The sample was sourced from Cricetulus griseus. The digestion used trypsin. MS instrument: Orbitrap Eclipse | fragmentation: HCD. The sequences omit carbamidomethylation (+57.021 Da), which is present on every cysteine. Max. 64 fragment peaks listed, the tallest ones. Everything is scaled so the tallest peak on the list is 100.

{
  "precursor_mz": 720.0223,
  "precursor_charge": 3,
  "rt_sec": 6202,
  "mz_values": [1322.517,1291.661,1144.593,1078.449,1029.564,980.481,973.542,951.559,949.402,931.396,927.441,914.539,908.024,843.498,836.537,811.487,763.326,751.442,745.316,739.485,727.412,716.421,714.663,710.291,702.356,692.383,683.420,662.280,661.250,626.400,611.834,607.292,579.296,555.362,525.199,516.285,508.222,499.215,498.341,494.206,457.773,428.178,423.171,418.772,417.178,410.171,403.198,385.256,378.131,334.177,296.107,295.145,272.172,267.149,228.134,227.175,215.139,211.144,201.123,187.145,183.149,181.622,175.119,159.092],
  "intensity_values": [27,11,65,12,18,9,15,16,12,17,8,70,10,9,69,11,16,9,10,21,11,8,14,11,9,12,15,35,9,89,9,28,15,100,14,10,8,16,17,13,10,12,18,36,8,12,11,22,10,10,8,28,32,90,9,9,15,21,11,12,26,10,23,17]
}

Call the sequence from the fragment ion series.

In neutral form, the 3+ precursor at m/z 720.0223 has a mass of 2157.045 Da.

From a start of water plus a proton (19.018), the y ions read from the C-terminal end:
y1 175.119: +156.101 = R
y2 272.172: +97.053 = P
y3 385.256: +113.084 = L/I
y4 498.341: +113.085 = L/I
y5 555.362: +57.021 = G
y6 626.400: +71.038 = A
y7 739.485: +113.085 = L/I
y8 836.537: +97.052 = P
y9 951.559: +115.022 = D
MH+ minus the last y ion: 1206.49 = a gap (residues unknown)

We read the b series from the N-terminus, starting from a proton (1.007):
b? 428.178: +427.171 = a gap (residues unknown)
b? 499.215: +71.037 = A
b? 662.280: +163.065 = Y
b? 763.326: +101.046 = T
b? 949.402: +186.076 = W
b? 1078.449: +129.047 = E
b? 1322.517: +244.068 = a gap (could be D + E, in either order)

Across the two ladders, b 1078.449 to the complement of y 951.559: 129.05 = E

Together the steps give (427.171 Da)AYTWEEDPLAGLLPR, with each open stretch written as its mass. Any L could be I.

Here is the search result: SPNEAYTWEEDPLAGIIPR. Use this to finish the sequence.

Gap 427.171 -> SPNE (427.170)
Total: 2157.038 Da calculated, 2157.045 Da from the precursor.

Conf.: very high
Peak annotations: y1 (175.119), y2 (272.172), y3 (385.256), y4 (498.341), y5 (555.362), y6 (626.400), y7 (739.485), y8 (836.537), y8++ (418.772), y9 (951.559), b4 (428.178), b5 (499.215), b6 (662.280), b7 (763.326), b8 (949.402), b9 (1078.449), b11 (1322.517), b4-H2O (410.171), b7-H2O (745.316), b8-H2O (931.396), internal-PL-CO (183.149), internal-PL (211.144), internal-II (227.175), internal-TWE (417.178), W immonium (159.092)